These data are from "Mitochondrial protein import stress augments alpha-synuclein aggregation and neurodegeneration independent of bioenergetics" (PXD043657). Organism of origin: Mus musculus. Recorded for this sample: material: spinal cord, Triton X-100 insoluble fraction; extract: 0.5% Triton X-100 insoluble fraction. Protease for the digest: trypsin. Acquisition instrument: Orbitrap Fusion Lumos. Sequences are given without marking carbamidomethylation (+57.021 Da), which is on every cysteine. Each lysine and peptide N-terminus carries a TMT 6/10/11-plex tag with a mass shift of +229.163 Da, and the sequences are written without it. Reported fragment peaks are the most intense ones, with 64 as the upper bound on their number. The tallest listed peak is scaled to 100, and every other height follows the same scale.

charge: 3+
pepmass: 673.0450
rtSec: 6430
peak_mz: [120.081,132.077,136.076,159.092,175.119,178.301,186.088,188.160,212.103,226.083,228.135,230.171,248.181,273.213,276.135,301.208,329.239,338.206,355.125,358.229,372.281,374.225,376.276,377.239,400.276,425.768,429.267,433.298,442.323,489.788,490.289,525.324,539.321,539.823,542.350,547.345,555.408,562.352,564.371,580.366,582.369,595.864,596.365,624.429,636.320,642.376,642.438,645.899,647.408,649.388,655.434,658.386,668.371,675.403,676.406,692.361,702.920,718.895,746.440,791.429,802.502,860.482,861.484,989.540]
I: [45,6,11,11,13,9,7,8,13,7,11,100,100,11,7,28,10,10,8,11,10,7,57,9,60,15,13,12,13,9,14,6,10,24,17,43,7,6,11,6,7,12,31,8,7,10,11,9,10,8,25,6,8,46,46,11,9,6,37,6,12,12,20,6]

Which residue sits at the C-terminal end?
It is lysine (K).

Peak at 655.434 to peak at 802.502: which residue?
The gap amounts to 147.068; the matching residue is phenylalanine (F) at residue mass 147.068.

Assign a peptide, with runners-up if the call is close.
QAILFPNEEPSWK
Assignment confidence: almost certain, 99%

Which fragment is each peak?
| m/z | ion |
|---|---|
| 120.081 | immonium F |
| 159.092 | immonium W |
| 230.171 | intact tag |
| 358.229 | b1 |
| 376.276 | y1 |
| 429.267 | b2 |
| 525.324 | b3-NH3 |
| 542.350 | b3 |
| 562.352 | y2 |
| 649.388 | y3 |
| 655.434 | b4 |
| 746.440 | y4 |
| 802.502 | b5 |

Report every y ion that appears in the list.
y1, y2, y3 and y4.

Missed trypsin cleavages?
No missed cleavages.

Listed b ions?
b1, b2, b3, b4 and b5.

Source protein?
Transient receptor potential cation channel subfamily M member 3 (Trpm3, J9SQF3), residues 1052 to 1064.